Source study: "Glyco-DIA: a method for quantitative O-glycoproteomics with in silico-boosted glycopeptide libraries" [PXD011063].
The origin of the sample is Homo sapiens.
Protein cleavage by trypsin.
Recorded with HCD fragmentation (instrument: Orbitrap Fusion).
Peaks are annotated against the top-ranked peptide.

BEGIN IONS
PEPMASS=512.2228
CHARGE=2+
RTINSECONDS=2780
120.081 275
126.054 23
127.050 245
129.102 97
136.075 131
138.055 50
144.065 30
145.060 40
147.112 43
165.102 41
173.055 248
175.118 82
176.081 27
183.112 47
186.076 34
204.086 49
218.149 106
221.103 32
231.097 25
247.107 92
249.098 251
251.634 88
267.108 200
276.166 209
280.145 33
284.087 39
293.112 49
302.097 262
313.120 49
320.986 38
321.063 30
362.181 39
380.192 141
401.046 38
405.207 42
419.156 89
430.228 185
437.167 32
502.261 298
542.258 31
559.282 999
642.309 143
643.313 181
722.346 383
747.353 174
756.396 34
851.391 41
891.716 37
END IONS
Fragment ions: 175.118 y1, 276.166 y2, 405.207 y3, 502.261 y4, 251.634 y4^2, 559.282 y5, 280.145 y5^2, 722.346 y6, 851.391 y7, 173.055 b2, 302.097 b3, 542.258 y5-NH3, 284.087 b3-H2O, 145.060 a2, 231.097 int. ET, 293.112 int. EY, 136.075 imm. Y
Putative IDs: {"GDEYGPETR": 0.99}
Formula: C42H62N12O18 | Monoisotopic mass: 1022.4305 Da | Intensity explained: 51% | Cleavages seen: 7 of 8 | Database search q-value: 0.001 | Protein: ATP-dependent RNA helicase A (DHX9, Q08211) | Protein positions: 613-621 | Organism: Homo sapiens | Measured neutral mass: 1022.431 Da | Stretches of unproven order: G1-D2